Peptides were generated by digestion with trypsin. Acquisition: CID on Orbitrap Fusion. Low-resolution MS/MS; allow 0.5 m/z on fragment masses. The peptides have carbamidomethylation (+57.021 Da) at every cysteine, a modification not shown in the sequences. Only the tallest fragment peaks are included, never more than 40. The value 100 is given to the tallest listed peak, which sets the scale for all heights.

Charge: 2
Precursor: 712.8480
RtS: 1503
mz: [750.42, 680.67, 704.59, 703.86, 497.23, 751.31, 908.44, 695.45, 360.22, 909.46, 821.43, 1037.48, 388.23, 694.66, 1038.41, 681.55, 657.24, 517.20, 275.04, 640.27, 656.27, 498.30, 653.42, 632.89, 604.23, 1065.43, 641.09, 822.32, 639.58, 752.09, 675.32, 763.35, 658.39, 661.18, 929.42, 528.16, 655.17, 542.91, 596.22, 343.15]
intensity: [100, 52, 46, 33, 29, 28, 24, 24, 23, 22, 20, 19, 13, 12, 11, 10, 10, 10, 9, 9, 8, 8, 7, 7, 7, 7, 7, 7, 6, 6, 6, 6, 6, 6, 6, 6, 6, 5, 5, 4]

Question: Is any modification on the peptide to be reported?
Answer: No, none.

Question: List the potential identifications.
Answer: CNIESAPGVHGQR
Posterior probability: 0.99

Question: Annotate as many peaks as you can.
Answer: y3 (360.22); y4 (497.23); y5 (596.22); y6 (653.42); y7 (750.42); y8 (821.43); y9 (908.44); y10 (1037.48); y12 2+ (632.89); b2 (275.04); b3 (388.23); b4 (517.20); b5 (604.23); b6 (675.32); b10 (1065.43); y3-NH3 (343.15); b6-H2O (657.24); precursor-H2O 2+ (703.86); y4 M+1 (498.30); y7 M+1 (751.31); y8 M+1 (822.32); y10 M+1 (1038.41)

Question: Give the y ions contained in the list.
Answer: y3, y4, y5, y6, y7, y8, y9, y10 and y12.

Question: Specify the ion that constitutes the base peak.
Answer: m/z 750.42 is labelled y7, which refers to the last 7 residues (PGVHGQR), charge 1+.

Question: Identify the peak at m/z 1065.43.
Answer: That's b10 at m/z 1065.43, in other words the first 10 residues (CNIESAPGVH), charge 1+.

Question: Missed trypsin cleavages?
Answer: The peptide contains none.